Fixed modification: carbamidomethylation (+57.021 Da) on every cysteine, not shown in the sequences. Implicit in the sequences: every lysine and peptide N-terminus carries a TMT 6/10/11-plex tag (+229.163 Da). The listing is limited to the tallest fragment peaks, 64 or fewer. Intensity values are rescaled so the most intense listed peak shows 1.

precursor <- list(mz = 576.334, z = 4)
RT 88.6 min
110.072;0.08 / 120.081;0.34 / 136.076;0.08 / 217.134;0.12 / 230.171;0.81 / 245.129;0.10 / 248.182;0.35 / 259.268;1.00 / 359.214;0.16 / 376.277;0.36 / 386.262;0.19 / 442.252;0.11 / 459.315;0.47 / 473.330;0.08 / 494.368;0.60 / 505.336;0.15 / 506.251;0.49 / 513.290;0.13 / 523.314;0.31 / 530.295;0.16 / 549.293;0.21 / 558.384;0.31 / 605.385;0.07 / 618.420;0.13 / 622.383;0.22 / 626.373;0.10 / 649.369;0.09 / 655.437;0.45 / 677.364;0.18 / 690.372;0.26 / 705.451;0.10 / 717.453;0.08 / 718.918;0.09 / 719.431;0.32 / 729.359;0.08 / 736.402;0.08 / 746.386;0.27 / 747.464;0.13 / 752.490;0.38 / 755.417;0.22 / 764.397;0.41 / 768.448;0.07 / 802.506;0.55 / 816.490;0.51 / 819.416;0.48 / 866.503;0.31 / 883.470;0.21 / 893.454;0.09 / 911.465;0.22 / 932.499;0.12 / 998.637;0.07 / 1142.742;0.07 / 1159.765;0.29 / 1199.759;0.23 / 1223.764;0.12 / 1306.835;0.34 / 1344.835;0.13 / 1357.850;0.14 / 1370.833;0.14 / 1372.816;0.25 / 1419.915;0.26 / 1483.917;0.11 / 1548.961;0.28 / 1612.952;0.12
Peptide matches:
  EM[Oxidation]ALELFKPFVM[Oxidation]K, 0.99
Modified residues: oxidation on M2 and oxidation on M12 | Calculated mass: 2301.3085 Da | Share of listed intensity explained: 52% | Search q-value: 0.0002 | Protein: DNA-directed RNA polymerase subunit beta' (rpoC, P37871) | Organism: Bacillus subtilis | Stretches of unproven order: A3-L4, P9-F10
Peak assignments: 120.081 is immonium F, 230.171 is cleaved tag, 359.214 is b1, 376.277 is y1, 442.252 is b2-64, 459.315 is y2-64, 506.251 is b2, 513.290 is b3-64, 523.314 is y2, 549.293 is a3, 558.384 is y3-64, 618.420 is int. LFK, 622.383 is y3, 626.373 is b4-64, 690.372 is b4, 705.451 is y4-64, 718.918 is b8^2, 747.464 is int. ELFK, 755.417 is b5-64, 802.506 is y5-64, 819.416 is b5, 866.503 is y5, 932.499 is b6, 1159.765 is y6-64, 1223.764 is y6, 1306.835 is y7-64, 1370.833 is y7, 1419.915 is y8-64, 1483.917 is y8, 1548.961 is y9-64, 1612.952 is y9

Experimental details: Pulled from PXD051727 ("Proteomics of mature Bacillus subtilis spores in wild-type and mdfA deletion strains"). The sample analysed here came from Bacillus subtilis PY79. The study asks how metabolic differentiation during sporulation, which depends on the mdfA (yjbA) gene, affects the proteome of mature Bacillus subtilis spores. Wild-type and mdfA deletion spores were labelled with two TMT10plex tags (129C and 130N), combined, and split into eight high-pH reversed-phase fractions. Sample details: strain: PY79; material: mature spores; extract: high pH reversed-phase peptide fraction; fraction: 8. The proteins were cleaved with trypsin. Measurements were performed with Orbitrap Fusion as the instrument.